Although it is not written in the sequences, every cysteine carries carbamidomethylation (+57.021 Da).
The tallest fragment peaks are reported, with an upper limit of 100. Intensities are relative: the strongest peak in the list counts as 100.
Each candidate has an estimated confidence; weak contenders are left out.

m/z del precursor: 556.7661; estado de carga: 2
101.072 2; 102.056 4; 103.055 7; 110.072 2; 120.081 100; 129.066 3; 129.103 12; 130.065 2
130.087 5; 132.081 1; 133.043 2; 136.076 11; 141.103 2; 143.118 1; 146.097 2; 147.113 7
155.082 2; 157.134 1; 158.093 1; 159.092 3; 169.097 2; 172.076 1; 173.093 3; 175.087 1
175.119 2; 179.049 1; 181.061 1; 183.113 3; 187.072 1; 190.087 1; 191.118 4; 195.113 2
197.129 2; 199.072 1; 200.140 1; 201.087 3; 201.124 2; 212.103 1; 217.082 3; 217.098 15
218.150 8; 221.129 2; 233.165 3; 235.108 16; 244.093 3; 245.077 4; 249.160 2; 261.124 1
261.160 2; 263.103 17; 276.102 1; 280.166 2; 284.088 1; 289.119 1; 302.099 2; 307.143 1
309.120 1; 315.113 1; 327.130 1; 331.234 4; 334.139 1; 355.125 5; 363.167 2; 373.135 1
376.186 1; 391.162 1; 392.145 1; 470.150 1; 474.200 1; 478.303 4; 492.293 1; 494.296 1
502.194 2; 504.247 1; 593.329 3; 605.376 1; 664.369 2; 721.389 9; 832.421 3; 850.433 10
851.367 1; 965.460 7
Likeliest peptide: FDEGADFLAK
Probability correct: 99%
Alternative assignments: none found
Chemical formula: C51H73N11O17
Calculated mass: 1111.5186 Da
Mass error: -0.8 ppm
Bonds covered: 9 of 9
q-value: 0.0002
Taxon: Brugia malayi
Neutral mass: 1111.518 Da
Explained peaks: {"101.072": "GA-CO internal", "102.056": "E immonium", "120.081": "F immonium", "129.066": "GA internal", "129.103": "y(1)-H2O", "130.087": "y(1)-NH3", "147.113": "y(1)", "187.072": "EG internal", "200.140": "y(2)-H2O", "201.124": "y(2)-NH3", "217.082": "DE-CO internal", "218.150": "y(2)", "233.165": "FL-CO internal", "235.108": "a(2)", "244.093": "GAD internal", "245.077": "DE internal", "261.160": "FL internal", "263.103": "b(2)", "284.088": "DEG-H2O internal", "302.099": "DEG internal", "331.234": "y(3)", "334.139": "ADF internal", "373.135": "DEGA internal", "376.186": "DFL internal", "391.162": "GADF internal", "392.145": "b(3)", "478.303": "y(4)", "502.194": "b(5)-H2O", "593.329": "y(5)", "664.369": "y(6)", "721.389": "y(7)", "832.421": "y(8)-H2O", "850.433": "y(8)", "965.460": "y(9)"}

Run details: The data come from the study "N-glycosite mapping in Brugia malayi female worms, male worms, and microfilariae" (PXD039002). This one is from Brugia malayi. Conditions of this sample: material: microfilariae; time: microfilariae; treatment: PNGase F deglycosylation in 18O water; extract: total tryptic peptides (no enrichment). Proteolysis: trypsin. How were the spectra acquired? On Q Exactive, using HCD.